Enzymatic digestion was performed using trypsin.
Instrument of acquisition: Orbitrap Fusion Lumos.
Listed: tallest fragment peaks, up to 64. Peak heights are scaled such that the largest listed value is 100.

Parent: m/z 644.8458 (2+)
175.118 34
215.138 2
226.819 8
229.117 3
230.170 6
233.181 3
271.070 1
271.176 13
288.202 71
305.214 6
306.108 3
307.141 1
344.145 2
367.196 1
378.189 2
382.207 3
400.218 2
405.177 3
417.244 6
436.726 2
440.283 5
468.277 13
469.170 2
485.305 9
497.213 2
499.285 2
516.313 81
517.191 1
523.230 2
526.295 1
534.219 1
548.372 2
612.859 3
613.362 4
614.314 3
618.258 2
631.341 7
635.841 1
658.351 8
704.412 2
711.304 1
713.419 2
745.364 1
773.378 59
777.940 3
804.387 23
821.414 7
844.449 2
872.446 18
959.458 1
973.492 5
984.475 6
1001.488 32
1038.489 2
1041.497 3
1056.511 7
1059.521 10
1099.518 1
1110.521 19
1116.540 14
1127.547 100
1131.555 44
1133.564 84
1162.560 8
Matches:
#1 (tmtpro)-YW(kyn)DVELR, 90%
Monoisotopic mass: 1287.6784 Da
Mass error: -1.0 ppm
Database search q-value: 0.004
Precursor neutral mass: 1287.677 Da
Stretches of unproven order: none
Assignments: y1+ (175.118), internal VE (229.117), y2-NH3+ (271.176), y2+ (288.202), cleaved tag (305.214), internal W(kyn)D (306.108), internal DVE (344.145), y3-NH3+ (400.218), internal W(kyn)DV (405.177), y3+ (417.244), a1+ (440.283), b1+ (468.277), y4-NH3+ (499.285), y4+ (516.313), internal W(kyn)DVE (534.219), y5-NH3+ (614.314), y5+ (631.341), p-H2O++ (635.841), b2+ (658.351), b3+ (773.378), y6-NH3+ (804.387), y6+ (821.414), a4+ (844.449), b4+ (872.446), a5+ (973.492), b5+ (1001.488)